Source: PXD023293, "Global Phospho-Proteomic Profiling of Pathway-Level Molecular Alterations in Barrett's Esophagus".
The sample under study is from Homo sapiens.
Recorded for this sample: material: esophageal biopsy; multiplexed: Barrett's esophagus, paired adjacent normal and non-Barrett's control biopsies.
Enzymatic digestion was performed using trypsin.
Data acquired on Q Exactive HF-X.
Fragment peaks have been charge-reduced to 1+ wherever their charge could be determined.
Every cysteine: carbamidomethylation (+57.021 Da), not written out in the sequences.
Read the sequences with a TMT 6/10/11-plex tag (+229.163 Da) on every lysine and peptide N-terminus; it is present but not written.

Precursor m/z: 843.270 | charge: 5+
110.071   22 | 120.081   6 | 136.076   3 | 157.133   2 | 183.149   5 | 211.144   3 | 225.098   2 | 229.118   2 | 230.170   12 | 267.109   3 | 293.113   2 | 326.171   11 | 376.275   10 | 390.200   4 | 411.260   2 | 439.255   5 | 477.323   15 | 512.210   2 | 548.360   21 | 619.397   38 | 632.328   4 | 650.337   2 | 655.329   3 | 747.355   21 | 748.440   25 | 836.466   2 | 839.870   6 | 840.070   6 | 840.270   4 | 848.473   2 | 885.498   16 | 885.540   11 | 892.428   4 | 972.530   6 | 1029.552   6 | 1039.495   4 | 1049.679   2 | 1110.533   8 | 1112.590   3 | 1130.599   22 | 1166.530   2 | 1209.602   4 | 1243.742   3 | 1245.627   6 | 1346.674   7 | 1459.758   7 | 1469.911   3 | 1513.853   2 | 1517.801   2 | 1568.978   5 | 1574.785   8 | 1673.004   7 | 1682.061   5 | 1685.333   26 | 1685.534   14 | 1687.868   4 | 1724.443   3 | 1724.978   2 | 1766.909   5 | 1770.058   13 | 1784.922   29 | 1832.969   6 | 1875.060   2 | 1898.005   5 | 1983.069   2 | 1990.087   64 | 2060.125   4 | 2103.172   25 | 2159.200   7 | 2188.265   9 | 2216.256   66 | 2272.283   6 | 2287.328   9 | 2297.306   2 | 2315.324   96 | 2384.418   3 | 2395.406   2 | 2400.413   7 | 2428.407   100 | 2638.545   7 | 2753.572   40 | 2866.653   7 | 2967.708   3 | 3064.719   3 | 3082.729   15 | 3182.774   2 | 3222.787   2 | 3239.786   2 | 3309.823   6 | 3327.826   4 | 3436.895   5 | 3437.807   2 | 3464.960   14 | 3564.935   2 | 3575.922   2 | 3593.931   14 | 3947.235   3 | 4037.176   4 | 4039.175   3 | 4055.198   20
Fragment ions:
376.275: y1 +K
477.323: y2 +T
548.360: y3 +A
619.397: y4 +A
748.440: y5 +E
885.498: y6 +H
972.530: y7 +S
1029.552: y8 +G
1130.599: y9 +T
1245.627: y10 +D
1346.674: y11 +T
1459.758: y12 +L
1574.785: y13 +D
1687.868: y14 +L
1784.922: y15 +P
1898.005: y16 +L
390.200: b1 +C
632.328: b3 +LE
747.355: b4 +N(deam)
1517.801: b9
1875.060: b10 +K
1990.087: b11 +D
2103.172: b12 +I
2216.256: b13 +L
2315.324: b14 +V
2428.407: b15 +L
2638.545: b17 +PL
2753.572: b18 +D
2866.653: b19 +L
2967.708: b20 +T
3082.729: b21 +D
3327.826: b24 +TGS
3593.931: b26 +HE
1112.590: y9-H2O
1766.909: y15-H2O
1724.978: y26-NH3++
2297.306: b14-H2O
3064.719: b21-H2O
3222.787: b23-H2O
3309.823: b24-H2O
1724.443: b25-NH3++
3575.922: b26-H2O
2188.265: a13
2287.328: a14
2400.413: a15
839.870: precursor-NH3^5
183.149: int(LP-CO)
211.144: int(LP)
225.098: int(SH)
229.118: int(DI)
267.109: int(HE)
326.171: int(PLD)
439.255: int(LPLD)
655.329: int(PLDLTD)
110.071: Imm-H
230.170: whole tag
840.070: precursor-NH3^5 M+1
840.270: precursor-NH3^5 M+2
Best hit: CLEN(deam)GNLKEKDILVLPLDLTDTGSHEAATK (confidence 99%)
Chemical formula: C173[13C]16H315N41[15N]4O59S | Intensity explained: 79% | Protein match: Dehydrogenase/reductase SDR family member 7 (DHRS7, Q9Y394) | Location: 94-123 | Neutral mass: 4211.314 Da